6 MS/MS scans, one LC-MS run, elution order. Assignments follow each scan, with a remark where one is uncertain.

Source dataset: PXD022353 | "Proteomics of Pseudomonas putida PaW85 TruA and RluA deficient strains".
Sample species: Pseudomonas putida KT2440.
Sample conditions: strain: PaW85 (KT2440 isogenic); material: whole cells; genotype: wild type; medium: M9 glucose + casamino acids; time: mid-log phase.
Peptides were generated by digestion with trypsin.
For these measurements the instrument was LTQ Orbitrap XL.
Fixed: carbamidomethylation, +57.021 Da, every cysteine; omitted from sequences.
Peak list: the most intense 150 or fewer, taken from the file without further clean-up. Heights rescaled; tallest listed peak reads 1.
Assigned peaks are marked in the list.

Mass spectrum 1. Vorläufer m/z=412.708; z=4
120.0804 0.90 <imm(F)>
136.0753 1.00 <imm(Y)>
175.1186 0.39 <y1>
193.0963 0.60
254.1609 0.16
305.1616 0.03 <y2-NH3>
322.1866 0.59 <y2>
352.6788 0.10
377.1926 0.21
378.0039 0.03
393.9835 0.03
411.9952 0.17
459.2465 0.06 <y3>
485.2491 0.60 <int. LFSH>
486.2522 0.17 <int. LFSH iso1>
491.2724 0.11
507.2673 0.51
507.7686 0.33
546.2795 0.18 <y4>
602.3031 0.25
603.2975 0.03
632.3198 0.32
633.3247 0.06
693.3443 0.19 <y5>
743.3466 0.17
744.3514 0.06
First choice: PYHSNELLFSHFR isolated at M+1
Certainty: 90%
Alternatives: nothing close

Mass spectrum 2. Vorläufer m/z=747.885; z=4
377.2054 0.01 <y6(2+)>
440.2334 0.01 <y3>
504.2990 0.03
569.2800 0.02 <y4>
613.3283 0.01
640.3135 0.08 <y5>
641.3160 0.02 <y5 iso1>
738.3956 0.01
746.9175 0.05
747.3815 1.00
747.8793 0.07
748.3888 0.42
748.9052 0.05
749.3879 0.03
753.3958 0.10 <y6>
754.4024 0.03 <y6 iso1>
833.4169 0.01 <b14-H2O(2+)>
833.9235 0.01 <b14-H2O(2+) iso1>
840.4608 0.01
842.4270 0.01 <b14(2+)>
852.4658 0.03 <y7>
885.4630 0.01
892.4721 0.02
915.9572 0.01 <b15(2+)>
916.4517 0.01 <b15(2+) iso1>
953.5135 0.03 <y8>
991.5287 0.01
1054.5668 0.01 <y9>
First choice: KITYYLDRPDVMSTFTTTVIAEQHR isolated at M+3
Certainty: 90%
Alternatives: nothing close

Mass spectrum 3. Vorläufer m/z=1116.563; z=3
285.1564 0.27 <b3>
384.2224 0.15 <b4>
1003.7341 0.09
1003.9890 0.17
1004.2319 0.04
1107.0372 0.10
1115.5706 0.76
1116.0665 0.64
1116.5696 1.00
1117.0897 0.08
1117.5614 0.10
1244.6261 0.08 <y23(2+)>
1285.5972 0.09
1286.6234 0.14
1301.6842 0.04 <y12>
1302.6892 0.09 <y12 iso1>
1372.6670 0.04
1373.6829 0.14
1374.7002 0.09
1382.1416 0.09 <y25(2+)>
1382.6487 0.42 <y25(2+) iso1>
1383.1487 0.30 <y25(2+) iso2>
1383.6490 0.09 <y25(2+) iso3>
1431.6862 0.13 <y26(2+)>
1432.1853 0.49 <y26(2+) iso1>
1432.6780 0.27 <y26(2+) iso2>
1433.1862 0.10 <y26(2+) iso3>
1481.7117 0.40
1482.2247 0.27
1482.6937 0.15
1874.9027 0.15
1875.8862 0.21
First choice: VGQVVVCDQGEVGRESSWAGGGIVSPLYPWR isolated at M+3
Certainty: 55%
Alternatives: nothing close

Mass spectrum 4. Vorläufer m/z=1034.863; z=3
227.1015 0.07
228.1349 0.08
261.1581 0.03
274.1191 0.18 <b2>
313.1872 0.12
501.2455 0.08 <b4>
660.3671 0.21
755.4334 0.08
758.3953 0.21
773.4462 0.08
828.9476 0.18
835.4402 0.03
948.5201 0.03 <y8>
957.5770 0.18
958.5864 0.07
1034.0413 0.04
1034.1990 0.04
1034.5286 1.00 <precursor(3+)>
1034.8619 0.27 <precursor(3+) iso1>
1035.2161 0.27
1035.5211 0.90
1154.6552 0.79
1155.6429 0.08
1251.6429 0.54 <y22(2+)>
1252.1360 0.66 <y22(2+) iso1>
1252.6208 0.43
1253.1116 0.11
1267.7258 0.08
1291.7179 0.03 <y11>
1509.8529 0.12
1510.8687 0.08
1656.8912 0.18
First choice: SWLNVPHVTQFDSADITELEAFRVAQK isolated at M+1
Certainty: 60%
Alternatives: nothing close

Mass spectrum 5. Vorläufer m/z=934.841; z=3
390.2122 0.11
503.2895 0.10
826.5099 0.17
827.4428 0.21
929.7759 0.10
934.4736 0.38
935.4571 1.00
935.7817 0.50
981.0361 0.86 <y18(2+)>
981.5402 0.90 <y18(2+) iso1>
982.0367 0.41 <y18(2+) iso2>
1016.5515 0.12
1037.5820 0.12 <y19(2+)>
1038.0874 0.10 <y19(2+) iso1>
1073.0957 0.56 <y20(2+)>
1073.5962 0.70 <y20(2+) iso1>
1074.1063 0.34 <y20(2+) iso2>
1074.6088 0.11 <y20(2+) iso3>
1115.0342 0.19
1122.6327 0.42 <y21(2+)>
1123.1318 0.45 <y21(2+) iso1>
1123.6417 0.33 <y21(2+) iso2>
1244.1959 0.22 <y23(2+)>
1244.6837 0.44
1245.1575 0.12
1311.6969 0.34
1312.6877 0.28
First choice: NAQGWVALPSAWILGENPPRGAQVLR isolated at M+2
Certainty: 60%
Alternatives: nothing close

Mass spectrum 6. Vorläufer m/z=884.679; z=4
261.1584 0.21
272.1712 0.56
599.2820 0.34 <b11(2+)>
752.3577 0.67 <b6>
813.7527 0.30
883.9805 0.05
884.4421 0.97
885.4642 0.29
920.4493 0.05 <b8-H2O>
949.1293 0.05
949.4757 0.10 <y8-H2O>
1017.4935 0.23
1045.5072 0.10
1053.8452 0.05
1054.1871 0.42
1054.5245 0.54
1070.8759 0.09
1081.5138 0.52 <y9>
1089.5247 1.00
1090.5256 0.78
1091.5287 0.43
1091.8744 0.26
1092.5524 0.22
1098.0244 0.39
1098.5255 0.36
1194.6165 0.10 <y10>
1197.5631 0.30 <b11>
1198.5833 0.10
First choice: SEHWIVVSGMAVVVNDDQELMLNTNESTFIR isolated at M+2
Certainty: 30%
Alternatives: SEHWIVVSGMAVVVN(+0.98)DDQELMLNTNESTFIR isolated at M+1 (20%); SEHWIVVSGMAVVVNDDQ(+0.98)ELMLNTNESTFIR isolated at M+1 (5%)